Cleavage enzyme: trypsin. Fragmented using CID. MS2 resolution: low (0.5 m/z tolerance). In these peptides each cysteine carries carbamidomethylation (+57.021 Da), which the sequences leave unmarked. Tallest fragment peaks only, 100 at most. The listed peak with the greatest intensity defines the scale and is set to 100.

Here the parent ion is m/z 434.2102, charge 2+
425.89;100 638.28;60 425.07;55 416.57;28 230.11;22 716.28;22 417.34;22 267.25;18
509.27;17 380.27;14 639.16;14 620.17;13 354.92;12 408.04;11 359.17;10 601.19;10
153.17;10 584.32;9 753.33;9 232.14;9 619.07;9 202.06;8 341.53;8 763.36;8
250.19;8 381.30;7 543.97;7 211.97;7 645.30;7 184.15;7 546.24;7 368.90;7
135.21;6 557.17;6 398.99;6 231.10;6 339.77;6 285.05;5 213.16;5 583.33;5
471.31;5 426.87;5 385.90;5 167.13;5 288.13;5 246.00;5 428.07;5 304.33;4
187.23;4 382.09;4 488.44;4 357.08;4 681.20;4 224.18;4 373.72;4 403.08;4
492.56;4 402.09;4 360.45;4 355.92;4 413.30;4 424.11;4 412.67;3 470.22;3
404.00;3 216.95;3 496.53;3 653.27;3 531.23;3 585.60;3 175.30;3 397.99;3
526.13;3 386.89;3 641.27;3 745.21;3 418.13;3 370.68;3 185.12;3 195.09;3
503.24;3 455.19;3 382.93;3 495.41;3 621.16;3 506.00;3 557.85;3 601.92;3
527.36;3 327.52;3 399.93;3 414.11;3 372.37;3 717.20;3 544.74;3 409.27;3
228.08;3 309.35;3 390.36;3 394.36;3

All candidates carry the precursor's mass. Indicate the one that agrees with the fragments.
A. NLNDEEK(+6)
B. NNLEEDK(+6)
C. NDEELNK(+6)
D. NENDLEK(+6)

Answer: C
How many b and y ions does each candidate match? 4 for A, 5 for B, 10 for C and 2 for D.

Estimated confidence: 0.99
Peak labels: y(1) 153.17, y(2) 267.25, y(3) 380.27, y(4) 509.27, y(5) 638.28, y(6) 753.33, b(2) 230.11, b(3) 359.17, b(5) 601.19, b(5)-NH3 584.32, a(2) 202.06, precursor-H2O^2+ 425.07, y(5) 13C 639.16